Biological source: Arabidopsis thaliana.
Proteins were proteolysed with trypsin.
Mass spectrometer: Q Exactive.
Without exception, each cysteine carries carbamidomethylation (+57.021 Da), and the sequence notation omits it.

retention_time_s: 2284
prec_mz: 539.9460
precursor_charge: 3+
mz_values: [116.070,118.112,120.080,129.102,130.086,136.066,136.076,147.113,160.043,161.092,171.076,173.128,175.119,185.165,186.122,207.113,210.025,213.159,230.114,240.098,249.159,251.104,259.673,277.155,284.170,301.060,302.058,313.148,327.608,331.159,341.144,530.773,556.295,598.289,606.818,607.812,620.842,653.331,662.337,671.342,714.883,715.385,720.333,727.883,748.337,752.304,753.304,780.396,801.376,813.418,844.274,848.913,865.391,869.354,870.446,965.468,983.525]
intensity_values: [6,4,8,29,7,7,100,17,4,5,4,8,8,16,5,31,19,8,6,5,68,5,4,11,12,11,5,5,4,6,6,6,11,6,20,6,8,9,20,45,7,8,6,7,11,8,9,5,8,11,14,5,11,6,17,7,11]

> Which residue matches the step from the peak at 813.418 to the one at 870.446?
Taking the difference yields 57.028, in agreement with glycine (G), residue mass 57.021.

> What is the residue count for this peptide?
A total of 16 residues.

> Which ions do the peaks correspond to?
  147.11 y1
  284.17 y2
  813.42 y8
  870.45 y9
  983.53 y10
  556.30 y12 2+
  606.82 y13 2+
  671.34 y14 2+
  727.88 y15 2+
  277.16 b2
  129.10 y1-H2O
  130.09 y1-NH3
  662.34 y14-H2O 2+
  249.16 a2
  186.12 int. GK
  230.11 int. TGA
  136.08 immonium Y

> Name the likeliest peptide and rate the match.
YIETGALGGKGSEAHK, 99%

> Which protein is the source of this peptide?
Pyrophosphate-energized membrane proton pump 2 (AVPL1, Q56ZN6), residues 748 to 763; the same sequence is also encoded elsewhere (other genes: 2).

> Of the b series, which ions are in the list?
b2.